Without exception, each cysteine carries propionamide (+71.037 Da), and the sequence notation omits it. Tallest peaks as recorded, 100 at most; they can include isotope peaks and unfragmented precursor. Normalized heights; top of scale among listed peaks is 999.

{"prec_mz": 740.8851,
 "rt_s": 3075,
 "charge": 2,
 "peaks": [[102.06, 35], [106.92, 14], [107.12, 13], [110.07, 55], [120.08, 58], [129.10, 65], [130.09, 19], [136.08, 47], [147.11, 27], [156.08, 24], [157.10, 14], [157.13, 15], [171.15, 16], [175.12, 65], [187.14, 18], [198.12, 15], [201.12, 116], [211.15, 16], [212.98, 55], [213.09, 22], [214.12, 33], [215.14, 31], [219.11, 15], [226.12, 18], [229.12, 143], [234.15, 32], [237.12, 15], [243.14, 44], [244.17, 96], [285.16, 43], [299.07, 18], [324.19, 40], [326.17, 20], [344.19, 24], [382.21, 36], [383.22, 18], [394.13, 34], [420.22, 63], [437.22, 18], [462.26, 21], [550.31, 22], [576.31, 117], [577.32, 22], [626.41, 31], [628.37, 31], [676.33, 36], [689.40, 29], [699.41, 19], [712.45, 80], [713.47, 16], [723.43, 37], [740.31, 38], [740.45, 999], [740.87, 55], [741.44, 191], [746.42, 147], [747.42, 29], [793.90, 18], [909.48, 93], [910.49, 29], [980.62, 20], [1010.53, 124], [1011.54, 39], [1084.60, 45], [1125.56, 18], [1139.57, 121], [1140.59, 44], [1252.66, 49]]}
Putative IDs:
- EVIETYGLGVGSTR (prob. 0.99)
Molecular formula: C64H105N17O23
Precursor mass error: -0.9 ppm
Share of listed intensity explained: 38%
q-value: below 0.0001
Protein: Serine palmitoyltransferase long chain base subunit 3 (SPTLC3, A0ABI0NZP2)
Position in protein: 183-196
Observed mass: 1479.756 Da
What each peak is:
746.42  y8
229.12  b2
1010.53  y10
1139.57  y11
576.31  y6
201.12  a2
909.48  y9
175.12  y1
129.10  int. GV-CO
420.22  y4
1252.66  y12
136.08  imm. Y
243.14  int. IE
324.19  b3-H2O
1011.54  y10 iso1
102.06  a1
214.12  int. GVG
215.14  int. IE-CO
747.42  y8 iso1
689.40  y7
344.19  int. IET
577.32  y6 iso1
326.17  int. IET-H2O
157.10  int. GV

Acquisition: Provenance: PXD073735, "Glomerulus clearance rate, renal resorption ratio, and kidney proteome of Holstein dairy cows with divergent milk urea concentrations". Taxon: Bos taurus. Sample details: strain: German Holstein; material: kidney cortex and medulla; medium: total mixed ration, 15% crude protein. Peptides were produced with trypsin as the protease. These spectra were measured on Q Exactive HF.